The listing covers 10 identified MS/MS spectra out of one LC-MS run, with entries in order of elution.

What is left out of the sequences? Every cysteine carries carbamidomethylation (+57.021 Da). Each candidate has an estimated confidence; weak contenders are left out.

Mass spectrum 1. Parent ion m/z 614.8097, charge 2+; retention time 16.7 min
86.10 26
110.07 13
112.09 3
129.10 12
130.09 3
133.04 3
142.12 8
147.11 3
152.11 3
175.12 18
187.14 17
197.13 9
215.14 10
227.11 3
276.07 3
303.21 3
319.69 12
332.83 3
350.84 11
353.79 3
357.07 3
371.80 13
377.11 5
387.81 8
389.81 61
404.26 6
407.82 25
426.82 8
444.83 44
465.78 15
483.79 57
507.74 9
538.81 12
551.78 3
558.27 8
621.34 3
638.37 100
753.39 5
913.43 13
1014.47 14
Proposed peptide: LTTCDPHTKR, probability 99%
Fragment matches:
* 86.10 = imm(L/I)
* 110.07 = imm(H)
* 112.09 = imm(R-NH3)
* 133.04 = imm(C(cam))
* 175.12 = y1
* 187.14 = a2
* 197.13 = b2-H2O
* 215.14 = b2
* 276.07 = int CD
* 303.21 = y2
* 319.69 = y5++
* 377.11 = int TCD
* 404.26 = y3
* 507.74 = y8++
* 558.27 = y9++
* 621.34 = y5-NH3
* 638.37 = y5
* 753.39 = y6
* 913.43 = y7
* 1014.47 = y8

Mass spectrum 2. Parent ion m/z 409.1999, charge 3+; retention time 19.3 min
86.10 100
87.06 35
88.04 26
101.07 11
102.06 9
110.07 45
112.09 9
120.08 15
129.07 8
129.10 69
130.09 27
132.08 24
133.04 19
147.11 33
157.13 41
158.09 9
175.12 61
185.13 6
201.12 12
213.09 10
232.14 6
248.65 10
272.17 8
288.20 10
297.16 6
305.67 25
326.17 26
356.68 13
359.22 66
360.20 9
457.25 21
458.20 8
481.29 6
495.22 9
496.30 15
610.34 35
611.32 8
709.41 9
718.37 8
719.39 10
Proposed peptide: NCNQVNHAIR, probability 99%
Fragment matches:
* 86.10 = imm(L/I)
* 87.06 = a1
* 101.07 = imm(Q)
* 110.07 = imm(H)
* 112.09 = imm(R-NH3)
* 133.04 = imm(C(cam))
* 157.13 = int AI-CO
* 158.09 = y1-NH3
* 175.12 = y1
* 185.13 = int AI
* 248.65 = y4++
* 288.20 = y2
* 297.16 = y5-NH3++
* 305.67 = y5++
* 496.30 = y4
* 610.34 = y5
* 709.41 = y6

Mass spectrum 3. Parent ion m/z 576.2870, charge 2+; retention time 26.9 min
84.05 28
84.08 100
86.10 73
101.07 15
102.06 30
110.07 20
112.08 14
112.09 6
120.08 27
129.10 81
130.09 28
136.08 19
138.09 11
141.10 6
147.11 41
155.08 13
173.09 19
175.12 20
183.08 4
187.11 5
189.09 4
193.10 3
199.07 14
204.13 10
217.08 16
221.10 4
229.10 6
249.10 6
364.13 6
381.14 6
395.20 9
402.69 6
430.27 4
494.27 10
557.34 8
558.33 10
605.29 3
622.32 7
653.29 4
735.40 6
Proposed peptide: EASEIQVM(ox)TK, probability 98%
Fragment matches:
* 84.05 = imm(E-H2O)
* 84.08 = imm(K-NH3)
* 86.10 = imm(L/I)
* 101.07 = imm(Q)
* 102.06 = a1
* 129.10 = y1-H2O
* 130.09 = y1-NH3
* 147.11 = y1
* 173.09 = a2
* 183.08 = b2-H2O
* 395.20 = y3
* 430.27 = y4-CH4SO
* 494.27 = y4
* 605.29 = y5-NH3
* 622.32 = y5
* 735.40 = y6

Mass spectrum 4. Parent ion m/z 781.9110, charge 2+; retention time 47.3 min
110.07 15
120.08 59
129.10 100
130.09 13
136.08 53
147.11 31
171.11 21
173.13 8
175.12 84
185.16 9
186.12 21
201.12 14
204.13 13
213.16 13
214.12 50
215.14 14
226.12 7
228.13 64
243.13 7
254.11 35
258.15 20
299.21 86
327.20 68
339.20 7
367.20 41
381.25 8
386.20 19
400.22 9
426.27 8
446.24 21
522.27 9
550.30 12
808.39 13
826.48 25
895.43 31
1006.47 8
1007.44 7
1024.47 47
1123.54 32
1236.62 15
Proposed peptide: IGGVLVESGSNFQQK, probability 99%
Fragment matches:
* 120.08 = imm(F)
* 129.10 = y1-H2O
* 130.09 = y1-NH3
* 147.11 = y1
* 171.11 = b2
* 185.16 = int VL-CO
* 213.16 = int VL
* 214.12 = int GGV
* 228.13 = b3
* 258.15 = y2-NH3
* 299.21 = a4
* 327.20 = b4
* 386.20 = y3-NH3
* 550.30 = y4
* 808.39 = y7
* 895.43 = y8
* 1006.47 = y9-H2O
* 1007.44 = y9-NH3
* 1024.47 = y9
* 1123.54 = y10
* 1236.62 = y11

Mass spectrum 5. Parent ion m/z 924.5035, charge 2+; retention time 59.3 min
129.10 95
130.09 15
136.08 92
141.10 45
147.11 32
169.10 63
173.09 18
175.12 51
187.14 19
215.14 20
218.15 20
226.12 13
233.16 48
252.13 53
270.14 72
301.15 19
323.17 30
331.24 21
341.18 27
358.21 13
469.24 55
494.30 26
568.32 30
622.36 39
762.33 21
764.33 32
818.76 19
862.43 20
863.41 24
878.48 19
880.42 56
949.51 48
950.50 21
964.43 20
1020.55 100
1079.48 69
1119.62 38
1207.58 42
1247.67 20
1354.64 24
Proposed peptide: FLPATAQVAAQQGAYLAK, probability 99%
Fragment matches:
* 129.10 = y1-H2O
* 130.09 = y1-NH3
* 136.08 = imm(Y)
* 147.11 = y1
* 218.15 = y2
* 233.16 = a2
* 252.13 = int PAT-H2O
* 270.14 = int PAT
* 301.15 = int TAQ
* 331.24 = y3
* 341.18 = int PATA
* 358.21 = b3
* 469.24 = int PATAQ
* 494.30 = y4
* 622.36 = y6
* 878.48 = y8
* 949.51 = y9
* 1020.55 = y10
* 1119.62 = y11
* 1247.67 = y12

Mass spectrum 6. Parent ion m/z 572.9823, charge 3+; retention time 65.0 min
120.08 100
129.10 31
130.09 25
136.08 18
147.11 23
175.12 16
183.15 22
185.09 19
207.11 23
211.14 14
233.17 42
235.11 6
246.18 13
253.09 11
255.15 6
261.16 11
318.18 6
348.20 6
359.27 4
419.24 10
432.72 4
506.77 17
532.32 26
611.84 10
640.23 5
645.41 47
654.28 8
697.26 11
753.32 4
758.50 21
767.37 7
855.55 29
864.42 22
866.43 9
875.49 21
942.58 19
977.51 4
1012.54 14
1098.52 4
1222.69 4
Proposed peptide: LFSFPLHSSQVDIVK, probability 99%
Fragment matches:
* 120.08 = imm(F)
* 129.10 = y1-H2O
* 130.09 = y1-NH3
* 147.11 = y1
* 183.15 = int PL-CO
* 207.11 = int FS-CO
* 211.14 = int PL
* 233.17 = a2
* 235.11 = int FS
* 246.18 = y2
* 261.16 = b2
* 348.20 = int PLH
* 359.27 = y3
* 506.77 = y9++
* 611.84 = y11++
* 875.49 = y8
* 1012.54 = y9
* 1222.69 = y11
Probably co-isolated: TTSPLILFPR, 2+, precursor 572.84. Ions: y1 175.12, y3 419.24, y4 532.32, y5 645.41, y6 758.50, y7 855.55, y8 942.58

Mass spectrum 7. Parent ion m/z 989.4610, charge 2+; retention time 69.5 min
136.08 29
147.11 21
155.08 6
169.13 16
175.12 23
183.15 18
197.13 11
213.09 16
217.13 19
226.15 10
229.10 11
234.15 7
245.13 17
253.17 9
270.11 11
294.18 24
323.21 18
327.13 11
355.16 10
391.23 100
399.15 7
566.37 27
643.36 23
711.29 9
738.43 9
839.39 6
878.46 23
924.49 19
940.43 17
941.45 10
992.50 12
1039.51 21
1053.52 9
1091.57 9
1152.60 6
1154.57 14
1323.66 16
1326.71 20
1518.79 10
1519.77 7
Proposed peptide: AANPDGEGNLDGEFSLPFK, probability 90%
Fragment matches:
* 147.11 = y1
* 270.11 = int PDG
* 294.18 = y2
* 327.13 = int NPD
* 391.23 = y3
* 399.15 = int PDGE
* 738.43 = y6
* 924.49 = y8
* 1039.51 = y9
* 1152.60 = y10
* 1323.66 = y12

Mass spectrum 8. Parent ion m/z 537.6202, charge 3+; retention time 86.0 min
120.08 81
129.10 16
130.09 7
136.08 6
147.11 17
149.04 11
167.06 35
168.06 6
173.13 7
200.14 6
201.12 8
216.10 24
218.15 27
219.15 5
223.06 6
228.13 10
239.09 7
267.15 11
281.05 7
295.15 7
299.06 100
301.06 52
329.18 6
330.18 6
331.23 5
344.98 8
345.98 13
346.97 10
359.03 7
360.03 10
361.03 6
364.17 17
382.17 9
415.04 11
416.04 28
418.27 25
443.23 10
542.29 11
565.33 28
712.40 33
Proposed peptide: TNLNVEEVFFSIAK, probability 99%
Fragment matches:
* 120.08 = imm(F)
* 129.10 = y1-H2O
* 130.09 = y1-NH3
* 147.11 = y1
* 200.14 = y2-H2O
* 201.12 = y2-NH3
* 216.10 = b2
* 218.15 = y2
* 228.13 = int NL
* 267.15 = int FF-CO
* 295.15 = int FF
* 329.18 = b3
* 331.23 = y3
* 364.17 = int FFS-H2O
* 382.17 = int FFS
* 418.27 = y4
* 443.23 = b4
* 542.29 = b5
* 565.33 = y5
* 712.40 = y6

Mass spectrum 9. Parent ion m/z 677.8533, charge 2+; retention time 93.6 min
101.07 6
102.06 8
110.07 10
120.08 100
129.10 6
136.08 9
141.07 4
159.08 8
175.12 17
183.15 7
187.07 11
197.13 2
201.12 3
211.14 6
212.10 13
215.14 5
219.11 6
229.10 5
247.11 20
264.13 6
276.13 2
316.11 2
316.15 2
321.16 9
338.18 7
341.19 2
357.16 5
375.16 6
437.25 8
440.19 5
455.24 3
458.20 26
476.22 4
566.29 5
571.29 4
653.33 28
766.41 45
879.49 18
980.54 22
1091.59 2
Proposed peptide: TLCTLEYGAKAK, probability 90%
Fragment matches:
* 102.06 = imm(E)
* 129.10 = y1-H2O
* 136.08 = imm(Y)
* 197.13 = b2-H2O
* 201.12 = y2-NH3
* 215.14 = b2
* 357.16 = b3-H2O
* 458.20 = b4-H2O
* 476.22 = b4
* 571.29 = b5-H2O
* 766.41 = y7
* 879.49 = y8
* 980.54 = y9

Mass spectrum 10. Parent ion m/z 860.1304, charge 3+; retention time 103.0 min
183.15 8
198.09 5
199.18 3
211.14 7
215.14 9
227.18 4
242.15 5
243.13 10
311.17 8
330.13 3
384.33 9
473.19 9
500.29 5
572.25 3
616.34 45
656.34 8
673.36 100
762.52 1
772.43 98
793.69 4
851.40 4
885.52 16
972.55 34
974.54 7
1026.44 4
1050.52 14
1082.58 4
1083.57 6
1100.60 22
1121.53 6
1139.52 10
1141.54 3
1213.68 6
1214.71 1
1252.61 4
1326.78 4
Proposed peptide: LEDDVYSFGLILLQSIVGPSVSAR, probability 99%
Fragment matches:
* 199.18 = int LI-CO
* 215.14 = a2
* 227.18 = int LI
* 242.15 = int LQ
* 243.13 = b2
* 473.19 = b4
* 572.25 = b5
* 616.34 = y6
* 656.34 = y7-NH3
* 673.36 = y7
* 772.43 = y8
* 885.52 = y9
* 972.55 = y10
* 1026.44 = b9
* 1082.58 = y11-H2O
* 1083.57 = y11-NH3
* 1100.60 = y11
* 1139.52 = b10
* 1213.68 = y12
* 1252.61 = b11
* 1326.78 = y13

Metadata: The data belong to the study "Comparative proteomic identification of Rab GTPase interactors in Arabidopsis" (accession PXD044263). Taxonomy: Arabidopsis thaliana. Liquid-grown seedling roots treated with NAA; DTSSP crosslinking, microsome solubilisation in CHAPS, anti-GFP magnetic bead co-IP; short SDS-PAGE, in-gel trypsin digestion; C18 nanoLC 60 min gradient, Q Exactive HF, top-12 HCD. Recorded for this sample: strain: Col-0; material: roots; treatment: naphthyl acetic acid; dose: 5 µM; time: 3 days after treatment (17 days growth); medium: 0.3x Murashige and Skoog, 1% sucrose, liquid; extract: anti-GFP co-immunoprecipitation of crosslinked microsomes. The peptides result from digestion with trypsin.